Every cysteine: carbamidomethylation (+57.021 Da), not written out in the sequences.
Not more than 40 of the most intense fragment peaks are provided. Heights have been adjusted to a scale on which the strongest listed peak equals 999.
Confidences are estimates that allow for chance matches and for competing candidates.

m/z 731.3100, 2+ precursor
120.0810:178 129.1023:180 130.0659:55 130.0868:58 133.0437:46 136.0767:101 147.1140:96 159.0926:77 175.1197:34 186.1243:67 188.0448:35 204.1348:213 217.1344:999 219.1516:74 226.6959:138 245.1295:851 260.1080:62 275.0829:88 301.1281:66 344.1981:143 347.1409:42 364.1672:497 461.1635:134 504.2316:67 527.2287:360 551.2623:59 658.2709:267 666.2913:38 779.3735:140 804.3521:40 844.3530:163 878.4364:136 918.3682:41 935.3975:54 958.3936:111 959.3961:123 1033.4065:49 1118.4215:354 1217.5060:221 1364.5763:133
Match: PFVCNWMYCGK (confident, 99%)
Elemental formula: C66H92N16O16S3; Bond coverage: 10 of 10; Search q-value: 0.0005; Protein match: Transcription factor Sp3 (SP3, Q02447); Residues: 650-660; Neutral mass: 1460.605 Da; Order not fixed by the main ion series: none
Ions assigned:
Imm-F: 120.0810
y1-H2O: 129.1023
y1-NH3: 130.0868
Imm-C(cam): 133.0437
Imm-Y: 136.0767
y1: 147.1140
Imm-W: 159.0926
y2-H2O: 186.1243
y2: 204.1348
a2: 217.1344
b2: 245.1295
internal VC: 260.1080
internal CN: 275.0829
internal NW: 301.1281
b3: 344.1981
y3-NH3: 347.1409
y3: 364.1672
internal CNW: 461.1635
b4: 504.2316
y4: 527.2287
y5: 658.2709
b6: 804.3521
y6: 844.3530
b7-NH3: 918.3682
b7: 935.3975
y7: 958.3936
y7 13C: 959.3961
y8: 1118.4215
y9: 1217.5060
y10: 1364.5763

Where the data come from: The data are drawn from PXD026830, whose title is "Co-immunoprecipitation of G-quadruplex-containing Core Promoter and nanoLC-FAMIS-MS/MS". Sampled organism(s): Homo sapiens. Experimental condition: strain: HEK293T; material: nuclear extract; extract: pull-down with biotinylated G4-containing core promoter DNA; treatment: vehicle (DMSO). Digestion was done with trypsin. Instrument and fragmentation method: Orbitrap Exploris 480, HCD.